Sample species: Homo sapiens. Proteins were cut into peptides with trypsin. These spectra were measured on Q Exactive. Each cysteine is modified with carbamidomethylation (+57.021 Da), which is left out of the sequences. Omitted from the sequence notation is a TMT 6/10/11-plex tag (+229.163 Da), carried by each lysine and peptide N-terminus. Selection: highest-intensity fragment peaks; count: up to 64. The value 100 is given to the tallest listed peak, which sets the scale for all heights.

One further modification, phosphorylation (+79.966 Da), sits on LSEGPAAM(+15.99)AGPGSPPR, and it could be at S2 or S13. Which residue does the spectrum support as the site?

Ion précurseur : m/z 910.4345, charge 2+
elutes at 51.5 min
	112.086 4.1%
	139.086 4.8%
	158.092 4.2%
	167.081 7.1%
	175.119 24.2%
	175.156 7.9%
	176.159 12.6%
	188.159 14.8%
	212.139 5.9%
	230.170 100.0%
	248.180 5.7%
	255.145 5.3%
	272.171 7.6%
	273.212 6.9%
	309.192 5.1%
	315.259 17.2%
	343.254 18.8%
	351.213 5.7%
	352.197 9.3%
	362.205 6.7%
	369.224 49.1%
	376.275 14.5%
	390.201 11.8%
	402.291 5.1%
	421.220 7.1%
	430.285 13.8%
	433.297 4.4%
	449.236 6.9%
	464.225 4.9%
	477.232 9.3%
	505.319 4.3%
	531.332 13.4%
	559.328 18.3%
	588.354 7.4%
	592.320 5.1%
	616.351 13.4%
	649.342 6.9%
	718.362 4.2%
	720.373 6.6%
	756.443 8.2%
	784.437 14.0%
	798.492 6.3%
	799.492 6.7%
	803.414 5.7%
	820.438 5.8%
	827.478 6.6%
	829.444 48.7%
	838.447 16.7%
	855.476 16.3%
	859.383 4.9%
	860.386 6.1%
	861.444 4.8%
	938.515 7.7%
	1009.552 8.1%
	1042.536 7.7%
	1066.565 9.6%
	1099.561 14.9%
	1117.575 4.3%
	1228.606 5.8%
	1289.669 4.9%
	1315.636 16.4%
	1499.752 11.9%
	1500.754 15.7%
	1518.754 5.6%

The location is S13: LSEGPAAM(+15.99)AGPGS(+79.97)PPR. The signal assigned to b3 at 559.328, b6 at 784.437 and b7 at 855.476 is compatible with S13 and not with S2.

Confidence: 99%
Peaks accounted for: immonium R-NH3 = 112.09; y1-NH3 = 158.09; y1 = 175.12; tag ion = 230.17; y2-NH3 = 255.15; y2 = 272.17; a1 = 315.26; b1 = 343.25; y3-H2O = 351.21; y3-NH3 = 352.20; y3 = 369.22; a2 = 402.29; b2 = 430.29; a3 = 531.33; b3 = 559.33; a4 = 588.35; y6-H3PO4 = 592.32; b4 = 616.35; y7-H3PO4 = 649.34; y8-H3PO4 = 720.37; a6 = 756.44; b6 = 784.44; a7 = 827.48; b7 = 855.48; parent-H3PO4(2+) = 861.44; b8-CH4SO = 938.52; b9-CH4SO = 1009.55; b10-CH4SO = 1066.57